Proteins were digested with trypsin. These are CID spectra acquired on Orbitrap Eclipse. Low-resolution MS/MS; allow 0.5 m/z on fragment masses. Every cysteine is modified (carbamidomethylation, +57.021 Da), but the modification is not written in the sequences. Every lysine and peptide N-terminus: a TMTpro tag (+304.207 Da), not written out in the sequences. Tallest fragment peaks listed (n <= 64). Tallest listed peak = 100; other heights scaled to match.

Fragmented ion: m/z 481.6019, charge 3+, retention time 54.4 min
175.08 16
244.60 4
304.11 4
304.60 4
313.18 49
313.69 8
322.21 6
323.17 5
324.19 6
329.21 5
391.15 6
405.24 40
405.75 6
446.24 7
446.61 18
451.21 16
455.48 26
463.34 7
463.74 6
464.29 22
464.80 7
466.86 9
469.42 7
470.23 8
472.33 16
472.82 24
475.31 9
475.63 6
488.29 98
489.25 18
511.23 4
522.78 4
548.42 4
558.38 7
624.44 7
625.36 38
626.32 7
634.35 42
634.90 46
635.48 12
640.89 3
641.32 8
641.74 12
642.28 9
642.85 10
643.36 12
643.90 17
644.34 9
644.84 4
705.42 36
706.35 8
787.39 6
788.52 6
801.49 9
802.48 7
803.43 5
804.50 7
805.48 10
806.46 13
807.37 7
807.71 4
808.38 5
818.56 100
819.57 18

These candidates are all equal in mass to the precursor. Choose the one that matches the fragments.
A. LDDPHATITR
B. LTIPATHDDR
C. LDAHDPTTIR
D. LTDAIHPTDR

D - LTDAIHPTDR. Per candidate, the matched b and y ions number 3 for A, 6 for B, 3 for C and 11 for D.

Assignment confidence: 99%
Annotated peaks: y1 (175.08), y3 (391.15), y4 (488.29), y5 (625.36), y5^2 (313.18), y7^2 (405.24), b3 (634.35), b4 (705.42), b5 (818.56), b9^2 (634.90), y4-18 (470.23), y4 iso1 (489.25), y5 iso1 (626.32), b4 iso1 (706.35), b5 iso1 (819.57)